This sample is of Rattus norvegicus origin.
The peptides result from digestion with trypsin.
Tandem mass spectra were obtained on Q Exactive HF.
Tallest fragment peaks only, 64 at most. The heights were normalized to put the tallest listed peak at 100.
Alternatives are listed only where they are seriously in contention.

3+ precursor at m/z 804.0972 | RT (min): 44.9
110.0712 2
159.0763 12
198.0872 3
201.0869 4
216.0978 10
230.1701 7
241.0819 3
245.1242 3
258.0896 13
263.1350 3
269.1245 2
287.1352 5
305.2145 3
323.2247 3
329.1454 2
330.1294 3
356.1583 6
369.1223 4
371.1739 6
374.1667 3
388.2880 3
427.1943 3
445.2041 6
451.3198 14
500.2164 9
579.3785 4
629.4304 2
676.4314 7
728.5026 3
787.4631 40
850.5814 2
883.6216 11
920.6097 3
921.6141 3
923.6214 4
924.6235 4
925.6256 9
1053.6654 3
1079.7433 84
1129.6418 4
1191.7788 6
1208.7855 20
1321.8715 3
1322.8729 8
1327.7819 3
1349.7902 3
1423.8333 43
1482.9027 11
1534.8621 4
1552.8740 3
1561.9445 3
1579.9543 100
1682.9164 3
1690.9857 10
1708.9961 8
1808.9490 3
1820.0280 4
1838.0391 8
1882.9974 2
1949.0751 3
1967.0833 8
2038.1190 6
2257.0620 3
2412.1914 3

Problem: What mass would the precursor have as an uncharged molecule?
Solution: Using (m/z − 1.00728) × 3, the mass is 2409.270 Da.

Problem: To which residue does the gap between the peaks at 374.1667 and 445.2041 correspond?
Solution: Observed difference: 71.0374. Matching residue: alanine (A). Residue mass: 71.0371.

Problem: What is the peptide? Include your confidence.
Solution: SASQAEEEPC(cam)LEPVK(tmtpro)K(tmtpro)
Match probability: 85%
Other possibilities: SAQSAEEEPC(cam)LEPVK(tmtpro)K(tmtpro) (10%)

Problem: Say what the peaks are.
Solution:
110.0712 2 ?
159.0763 12 b2
198.0872 3 ?
201.0869 4 ?
216.0978 10 ?
230.1701 7 ?
241.0819 3 ?
245.1242 3 ?
258.0896 13 ?
263.1350 3 ?
269.1245 2 internal-ASQ-H2O
287.1352 5 internal-ASQ
305.2145 3 intact tag
323.2247 3 ?
329.1454 2 internal-QAE
330.1294 3 internal-AEE
356.1583 6 b4-H2O
369.1223 4 ?
371.1739 6 internal-PC(cam)L
374.1667 3 b4
388.2880 3 ?
427.1943 3 b5-H2O
445.2041 6 b5
451.3198 14 y1
500.2164 9 internal-EPC(cam)L
579.3785 4 ?
629.4304 2 internal-PVK(tmtpro)
676.4314 7 ?
728.5026 3 ?
787.4631 40 ?
850.5814 2 ?
883.6216 11 y2
920.6097 3 ?
921.6141 3 ?
923.6214 4 ?
924.6235 4 ?
925.6256 9 ?
1053.6654 3 ?
1079.7433 84 y4
1129.6418 4 ?
1191.7788 6 ?
1208.7855 20 y5
1321.8715 3 y6
1322.8729 8 ?
1327.7819 3 ?
1349.7902 3 ?
1423.8333 43 ?
1482.9027 11 ?
1534.8621 4 ?
1552.8740 3 ?
1561.9445 3 ?
1579.9543 100 ?
1682.9164 3 ?
1690.9857 10 ?
1708.9961 8 ?
1808.9490 3 ?
1820.0280 4 ?
1838.0391 8 ?
1882.9974 2 ?
1949.0751 3 ?
1967.0833 8 ?
2038.1190 6 ?
2257.0620 3 ?
2412.1914 3 ?